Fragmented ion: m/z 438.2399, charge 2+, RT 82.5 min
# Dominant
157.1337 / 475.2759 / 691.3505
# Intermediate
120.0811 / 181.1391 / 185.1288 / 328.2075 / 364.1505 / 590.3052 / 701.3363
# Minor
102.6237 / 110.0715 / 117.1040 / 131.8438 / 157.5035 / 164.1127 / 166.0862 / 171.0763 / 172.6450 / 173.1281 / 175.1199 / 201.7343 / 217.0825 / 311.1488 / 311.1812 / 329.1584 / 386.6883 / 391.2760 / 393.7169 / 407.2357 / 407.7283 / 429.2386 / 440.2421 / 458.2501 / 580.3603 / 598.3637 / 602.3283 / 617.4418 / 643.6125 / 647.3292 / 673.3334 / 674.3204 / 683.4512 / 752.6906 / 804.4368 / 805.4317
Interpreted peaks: y1 at 181.14; y2 at 328.21; y3 at 475.28; y4 at 590.31; y5 at 691.35; y6 at 804.44; b2 at 185.13; y1-NH3 at 164.11; y2-NH3 at 311.18; y3-NH3 at 458.25; y5-H2O at 673.33; y5-NH3 at 674.32; y6-H2O^2 at 393.72; a2 at 157.13; precursor-H2O^2 at 429.24; TD internal at 217.08; TDF internal at 364.15; imm F at 120.08
Peptide call: ALTDFFR(+6) - 99%
PTMs: a heavy SILAC label on R7; Chemical formula: C35[13C]6H60N10O11; Share of listed intensity explained: 79%; Cleavages seen: 6 of 6; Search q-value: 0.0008; Source protein: Grancalcin (GCA, P28676); Taxon: Homo sapiens; Neutral mass: 874.465 Da

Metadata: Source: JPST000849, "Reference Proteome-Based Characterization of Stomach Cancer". Sample origin: Homo sapiens. The sample: strain: SNU-1; material: cells; health: stomach cancer; fraction: fraction 7. Peptides were generated by digestion with trypsin. Fragmentation was carried out by HCD, with Q Exactive as the instrument.